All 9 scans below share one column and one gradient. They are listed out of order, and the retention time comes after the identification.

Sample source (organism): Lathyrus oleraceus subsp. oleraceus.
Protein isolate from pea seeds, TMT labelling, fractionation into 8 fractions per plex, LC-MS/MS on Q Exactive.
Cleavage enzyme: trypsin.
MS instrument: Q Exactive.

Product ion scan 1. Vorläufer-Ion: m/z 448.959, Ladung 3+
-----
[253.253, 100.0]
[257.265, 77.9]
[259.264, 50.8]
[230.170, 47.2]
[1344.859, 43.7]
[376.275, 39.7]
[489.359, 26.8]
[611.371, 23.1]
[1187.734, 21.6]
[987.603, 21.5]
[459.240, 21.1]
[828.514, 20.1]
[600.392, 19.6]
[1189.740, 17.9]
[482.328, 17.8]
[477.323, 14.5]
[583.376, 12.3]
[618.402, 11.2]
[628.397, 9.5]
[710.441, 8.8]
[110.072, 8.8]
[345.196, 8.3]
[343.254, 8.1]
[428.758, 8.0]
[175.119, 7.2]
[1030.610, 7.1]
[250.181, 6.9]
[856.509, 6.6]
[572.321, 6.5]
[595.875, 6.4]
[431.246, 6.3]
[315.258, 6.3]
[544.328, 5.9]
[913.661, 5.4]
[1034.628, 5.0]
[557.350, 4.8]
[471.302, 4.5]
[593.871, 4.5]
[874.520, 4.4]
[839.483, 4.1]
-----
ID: (+229.16)-LREVELK(+229.16)
Confidence in the match: 0.99
Annotated peaks: {"376.275": "y_1 +K(+229.16)", "489.359": "y_2 +L", "618.402": "y_3 +E", "343.254": "b_1 +(+229.16)-L", "250.181": "b_2²⁺ +R", "628.397": "b_3 +E", "856.509": "b_5 +VE", "428.758": "b_5²⁺", "600.392": "y_3-H2O", "482.328": "b_2-NH3", "611.371": "b_3-NH3", "710.441": "b_4-NH3", "839.483": "b_5-NH3", "315.258": "a_1", "828.514": "a_5", "1344.859": "p", "230.170": "tag ion"}
Retention time: 40.7 min

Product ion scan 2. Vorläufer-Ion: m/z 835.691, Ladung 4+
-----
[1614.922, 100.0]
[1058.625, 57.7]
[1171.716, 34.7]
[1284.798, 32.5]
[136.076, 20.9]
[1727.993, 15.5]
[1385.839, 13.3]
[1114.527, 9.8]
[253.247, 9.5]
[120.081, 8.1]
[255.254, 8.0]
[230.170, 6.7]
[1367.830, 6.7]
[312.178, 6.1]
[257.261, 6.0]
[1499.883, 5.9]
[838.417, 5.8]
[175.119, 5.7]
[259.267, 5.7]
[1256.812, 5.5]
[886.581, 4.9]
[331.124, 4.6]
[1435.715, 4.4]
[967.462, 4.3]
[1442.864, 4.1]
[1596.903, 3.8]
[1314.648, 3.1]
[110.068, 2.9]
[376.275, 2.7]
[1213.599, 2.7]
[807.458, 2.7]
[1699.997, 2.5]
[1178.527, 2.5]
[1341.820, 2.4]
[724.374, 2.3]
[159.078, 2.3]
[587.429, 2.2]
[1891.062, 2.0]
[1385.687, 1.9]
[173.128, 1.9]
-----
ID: (+229.16)-K(+229.16)IGEGDLLTGGDLYATVFENSLM(+15.99)EHR
Confidence in the match: 0.99
Annotated peaks: {"175.119": "y_1 +R", "312.178": "y_2 +H", "1178.527": "y_9", "587.429": "b_1 +(+229.16)-K(+229.16)", "886.581": "b_4 +IGE", "1058.625": "b_6 +GD", "1171.716": "b_7 +L", "1284.798": "b_8 +L", "1385.839": "b_9 +T", "1442.864": "b_10 +G", "1499.883": "b_11 +G", "1614.922": "b_12 +D", "1727.993": "b_13 +L", "1891.062": "b_14 +Y", "724.374": "y_6-CH4SO", "838.417": "y_7-CH4SO", "967.462": "y_8-CH4SO", "1114.527": "y_9-CH4SO", "1213.599": "y_10-CH4SO", "1314.648": "y_11-CH4SO", "1385.687": "y_12-CH4SO", "1367.830": "b_9-H2O", "1596.903": "b_12-H2O", "1699.997": "a_13", "159.078": "internal-TG", "331.124": "internal-ENS", "120.081": "imm F", "136.076": "imm Y", "230.170": "tag ion"}
Retention time: 75.7 min

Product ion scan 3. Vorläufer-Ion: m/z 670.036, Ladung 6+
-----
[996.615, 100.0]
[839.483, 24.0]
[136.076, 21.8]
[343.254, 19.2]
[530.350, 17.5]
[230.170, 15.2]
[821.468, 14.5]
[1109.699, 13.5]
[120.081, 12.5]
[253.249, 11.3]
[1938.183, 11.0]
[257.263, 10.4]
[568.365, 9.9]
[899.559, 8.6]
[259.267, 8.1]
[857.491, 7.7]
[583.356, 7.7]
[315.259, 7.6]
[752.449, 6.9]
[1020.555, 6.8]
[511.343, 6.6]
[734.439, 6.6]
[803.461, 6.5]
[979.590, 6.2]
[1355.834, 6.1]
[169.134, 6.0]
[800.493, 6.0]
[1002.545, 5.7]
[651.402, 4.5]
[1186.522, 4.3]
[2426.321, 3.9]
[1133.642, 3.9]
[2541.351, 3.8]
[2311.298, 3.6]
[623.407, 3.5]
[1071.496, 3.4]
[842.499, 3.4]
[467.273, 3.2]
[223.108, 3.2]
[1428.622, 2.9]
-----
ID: (+229.16)-IPAGTTSYLVNQDDEEDLRVVDFVIPVNRPGK(+229.16)
Confidence in the match: 0.99
Annotated peaks: {"530.350": "y_3 +PGK(+229.16)", "800.493": "y_5 +NR", "899.559": "y_6 +V", "996.615": "y_7 +P", "1109.699": "y_8 +I", "1355.834": "y_10 +FV", "1938.183": "y_15", "2311.298": "y_18 +EED", "2426.321": "y_19 +D", "2541.351": "y_20 +D", "343.254": "b_1 +(+229.16)-I", "511.343": "b_3 +PA", "568.365": "b_4 +G", "857.491": "b_7 +TTS", "1020.555": "b_8 +Y", "1133.642": "b_9 +L", "979.590": "y_7-NH3", "651.402": "b_5-H2O", "752.449": "b_6-H2O", "839.483": "b_7-H2O", "1002.545": "b_8-H2O", "315.259": "a_1", "467.273": "internal-PVNR", "120.081": "imm F", "136.076": "imm Y", "230.170": "tag ion"}
Retention time: 78.7 min

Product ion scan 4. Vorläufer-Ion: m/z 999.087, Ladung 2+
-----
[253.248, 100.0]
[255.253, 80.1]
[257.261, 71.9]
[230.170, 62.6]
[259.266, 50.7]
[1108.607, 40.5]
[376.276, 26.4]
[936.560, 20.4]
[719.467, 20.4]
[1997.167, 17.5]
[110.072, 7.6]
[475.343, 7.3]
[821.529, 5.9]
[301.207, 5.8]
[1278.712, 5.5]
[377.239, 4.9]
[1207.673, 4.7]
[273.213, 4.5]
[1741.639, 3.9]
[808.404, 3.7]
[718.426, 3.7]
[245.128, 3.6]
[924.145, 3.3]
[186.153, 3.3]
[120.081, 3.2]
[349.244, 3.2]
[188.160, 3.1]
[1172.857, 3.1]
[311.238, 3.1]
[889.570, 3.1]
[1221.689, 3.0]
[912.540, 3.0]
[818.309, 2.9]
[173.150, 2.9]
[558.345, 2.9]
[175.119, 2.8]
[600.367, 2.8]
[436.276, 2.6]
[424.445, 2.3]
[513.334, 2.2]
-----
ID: (+229.16)-AYK(+229.16)DGDVAPFVK(+229.16)
Confidence in the match: 0.99
Annotated peaks: {"376.276": "y_1 +K(+229.16)", "475.343": "y_2 +V", "719.467": "y_4 +PF", "889.570": "y_6 +VA", "301.207": "b_1 +(+229.16)-A", "821.529": "b_3 +YK(+229.16)", "936.560": "b_4 +D", "1108.607": "b_6 +GD", "1207.673": "b_7 +V", "1278.712": "b_8 +A", "273.213": "a_1", "436.276": "a_2", "1997.167": "p", "120.081": "imm F", "230.170": "tag ion"}
Retention time: 50.6 min

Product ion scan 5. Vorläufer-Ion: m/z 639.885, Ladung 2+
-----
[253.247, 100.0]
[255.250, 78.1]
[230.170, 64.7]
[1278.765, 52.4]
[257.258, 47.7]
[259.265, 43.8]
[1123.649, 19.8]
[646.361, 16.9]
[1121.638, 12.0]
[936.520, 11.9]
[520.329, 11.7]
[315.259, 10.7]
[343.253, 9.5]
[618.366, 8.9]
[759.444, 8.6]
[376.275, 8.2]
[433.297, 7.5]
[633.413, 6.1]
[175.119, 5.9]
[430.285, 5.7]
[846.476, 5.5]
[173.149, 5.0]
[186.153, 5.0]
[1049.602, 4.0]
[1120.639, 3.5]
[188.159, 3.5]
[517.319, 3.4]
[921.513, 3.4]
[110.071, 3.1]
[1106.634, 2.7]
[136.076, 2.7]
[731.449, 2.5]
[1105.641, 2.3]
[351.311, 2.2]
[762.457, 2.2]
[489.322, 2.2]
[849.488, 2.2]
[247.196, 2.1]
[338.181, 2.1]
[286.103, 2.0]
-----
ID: (+229.16)-LSSELSGK(+229.16)
Confidence in the match: 0.99
Annotated peaks: {"376.275": "y_1 +K(+229.16)", "433.297": "y_2 +G", "520.329": "y_3 +S", "633.413": "y_4 +L", "762.457": "y_5 +E", "849.488": "y_6 +S", "936.520": "y_7 +S", "343.253": "b_1 +(+229.16)-L", "430.285": "b_2 +S", "517.319": "b_3 +S", "646.361": "b_4 +E", "759.444": "b_5 +L", "846.476": "b_6 +S", "315.259": "a_1", "489.322": "a_3", "618.366": "a_4", "731.449": "a_5", "1278.765": "p", "230.170": "tag ion"}
Retention time: 42.8 min

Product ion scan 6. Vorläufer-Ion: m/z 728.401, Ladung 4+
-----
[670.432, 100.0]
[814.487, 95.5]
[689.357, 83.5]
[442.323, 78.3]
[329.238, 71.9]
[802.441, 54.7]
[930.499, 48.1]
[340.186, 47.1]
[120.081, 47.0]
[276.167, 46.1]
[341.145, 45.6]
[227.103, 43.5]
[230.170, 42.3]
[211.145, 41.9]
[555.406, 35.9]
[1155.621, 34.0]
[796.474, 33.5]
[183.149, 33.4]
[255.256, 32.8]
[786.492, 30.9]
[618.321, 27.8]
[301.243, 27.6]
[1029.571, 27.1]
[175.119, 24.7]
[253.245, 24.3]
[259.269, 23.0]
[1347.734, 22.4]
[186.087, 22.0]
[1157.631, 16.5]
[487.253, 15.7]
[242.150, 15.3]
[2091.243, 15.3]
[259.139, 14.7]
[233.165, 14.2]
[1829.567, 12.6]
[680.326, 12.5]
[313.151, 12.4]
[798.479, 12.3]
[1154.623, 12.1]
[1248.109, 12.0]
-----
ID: (+229.16)-VILDGSPENPLEFIQVQIANVETR
Confidence in the match: 0.99
Annotated peaks: {"175.119": "y_1 +R", "276.167": "y_2 +T", "618.321": "y_5 +NVE", "689.357": "y_6 +A", "802.441": "y_7 +I", "930.499": "y_8 +Q", "1029.571": "y_9 +V", "1157.631": "y_10 +Q", "329.238": "b_1 +(+229.16)-V", "442.323": "b_2 +I", "555.406": "b_3 +L", "670.432": "b_4 +D", "814.487": "b_6 +GS", "1154.623": "b_9 +PEN", "259.139": "y_2-NH3", "487.253": "y_4-NH3", "796.474": "b_6-H2O", "1347.734": "b_11-NH3", "301.243": "a_1", "786.492": "a_6", "183.149": "internal-PL-CO", "186.087": "internal-AN", "211.145": "internal-PL", "227.103": "internal-PE", "242.150": "internal-IQ", "340.186": "internal-PLE", "341.145": "internal-PEN", "680.326": "internal-PENPLE", "120.081": "imm F", "230.170": "tag ion"}
Retention time: 100.3 min

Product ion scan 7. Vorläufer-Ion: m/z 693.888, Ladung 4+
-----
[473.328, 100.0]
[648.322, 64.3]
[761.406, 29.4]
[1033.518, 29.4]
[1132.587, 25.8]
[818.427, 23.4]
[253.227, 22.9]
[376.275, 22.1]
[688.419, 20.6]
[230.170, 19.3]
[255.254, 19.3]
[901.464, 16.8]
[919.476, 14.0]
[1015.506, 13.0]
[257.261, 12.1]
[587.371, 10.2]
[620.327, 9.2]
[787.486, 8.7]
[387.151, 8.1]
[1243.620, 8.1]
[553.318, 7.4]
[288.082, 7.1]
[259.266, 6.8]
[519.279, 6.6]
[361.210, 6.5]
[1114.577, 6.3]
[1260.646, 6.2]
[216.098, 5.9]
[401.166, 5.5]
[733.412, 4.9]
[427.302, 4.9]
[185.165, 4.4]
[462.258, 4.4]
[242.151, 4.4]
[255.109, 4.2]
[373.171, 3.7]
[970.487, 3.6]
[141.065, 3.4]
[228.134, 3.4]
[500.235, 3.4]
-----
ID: (+229.16)-MTGEIGTNVQIVGDDLLVTNPK(+229.16)
Confidence in the match: 0.99
Annotated peaks: {"376.275": "y_1 +K(+229.16)", "473.328": "y_2 +P", "587.371": "y_3 +N", "688.419": "y_4 +T", "787.486": "y_5 +V", "361.210": "b_1 +(+229.16)-M", "462.258": "b_2 +T", "519.279": "b_3 +G", "648.322": "b_4 +E", "761.406": "b_5 +I", "818.427": "b_6 +G", "919.476": "b_7 +T", "1033.518": "b_8 +N", "1132.587": "b_9 +V", "1260.646": "b_10 +Q", "901.464": "b_7-H2O", "1015.506": "b_8-H2O", "1114.577": "b_9-H2O", "1243.620": "b_10-NH3", "620.327": "a_4", "733.412": "a_5", "216.098": "internal-TN", "228.134": "internal-VQ", "242.151": "internal-QI", "288.082": "internal-GDD", "387.151": "internal-VGDD", "401.166": "internal-GDDL", "230.170": "tag ion"}
Retention time: 77.7 min

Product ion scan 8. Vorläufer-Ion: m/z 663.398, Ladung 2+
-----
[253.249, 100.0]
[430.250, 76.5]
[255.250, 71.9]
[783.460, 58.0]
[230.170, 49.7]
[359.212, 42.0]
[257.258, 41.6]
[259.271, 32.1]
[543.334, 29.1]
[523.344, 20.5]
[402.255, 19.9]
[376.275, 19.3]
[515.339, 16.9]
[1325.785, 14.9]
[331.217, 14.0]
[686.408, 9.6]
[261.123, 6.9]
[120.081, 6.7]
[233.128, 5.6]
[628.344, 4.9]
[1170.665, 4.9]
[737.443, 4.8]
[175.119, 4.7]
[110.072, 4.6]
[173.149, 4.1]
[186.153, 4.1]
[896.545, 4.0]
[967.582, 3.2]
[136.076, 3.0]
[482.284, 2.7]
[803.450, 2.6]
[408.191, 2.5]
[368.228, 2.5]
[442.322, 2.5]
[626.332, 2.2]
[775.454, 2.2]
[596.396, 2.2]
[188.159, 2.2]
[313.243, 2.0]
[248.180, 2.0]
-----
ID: (+229.16)-EAIPYFK(+229.16)
Confidence in the match: 0.99
Annotated peaks: {"376.275": "y_1 +K(+229.16)", "523.344": "y_2 +F", "686.408": "y_3 +Y", "783.460": "y_4 +P", "896.545": "y_5 +I", "967.582": "y_6 +A", "359.212": "b_1 +(+229.16)-E", "430.250": "b_2 +A", "543.334": "b_3 +I", "803.450": "b_5 +PY", "331.217": "a_1", "402.255": "a_2", "515.339": "a_3", "775.454": "a_5", "1325.785": "p", "233.128": "internal-PY-CO", "261.123": "internal-PY", "408.191": "internal-PYF", "120.081": "imm F", "136.076": "imm Y", "230.170": "tag ion"}
Retention time: 55.5 min

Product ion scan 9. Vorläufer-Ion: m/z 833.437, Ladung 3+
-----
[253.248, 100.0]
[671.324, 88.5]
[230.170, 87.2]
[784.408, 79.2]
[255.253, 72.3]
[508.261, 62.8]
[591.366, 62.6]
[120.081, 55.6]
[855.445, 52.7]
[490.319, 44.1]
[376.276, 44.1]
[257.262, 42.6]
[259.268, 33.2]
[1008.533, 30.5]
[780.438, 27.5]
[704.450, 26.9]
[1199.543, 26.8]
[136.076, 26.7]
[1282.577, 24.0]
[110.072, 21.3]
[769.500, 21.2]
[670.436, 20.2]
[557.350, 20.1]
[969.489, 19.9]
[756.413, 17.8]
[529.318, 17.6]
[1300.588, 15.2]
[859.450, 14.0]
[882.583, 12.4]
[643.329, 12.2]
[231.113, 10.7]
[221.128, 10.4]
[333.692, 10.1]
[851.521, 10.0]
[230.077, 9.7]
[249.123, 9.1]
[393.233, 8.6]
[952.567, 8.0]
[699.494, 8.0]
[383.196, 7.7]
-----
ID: (+229.16)-YDYIANDDTVFTFLTNK(+229.16)
Confidence in the match: 0.99
Annotated peaks: {"376.276": "y_1 +K(+229.16)", "490.319": "y_2 +N", "591.366": "y_3 +T", "704.450": "y_4 +L", "851.521": "y_5 +F", "952.567": "y_6 +T", "393.233": "b_1 +(+229.16)-Y", "508.261": "b_2 +D", "671.324": "b_3 +Y", "784.408": "b_4 +I", "855.445": "b_5 +A", "969.489": "b_6 +N", "1199.543": "b_8 +DD", "1300.588": "b_9 +T", "1282.577": "b_9-H2O", "643.329": "a_3", "756.413": "a_4", "221.128": "internal-FT-CO", "230.077": "internal-ND", "231.113": "internal-FT-H2O", "249.123": "internal-FT", "120.081": "imm F", "136.076": "imm Y", "230.170": "tag ion"}
Retention time: 87.2 min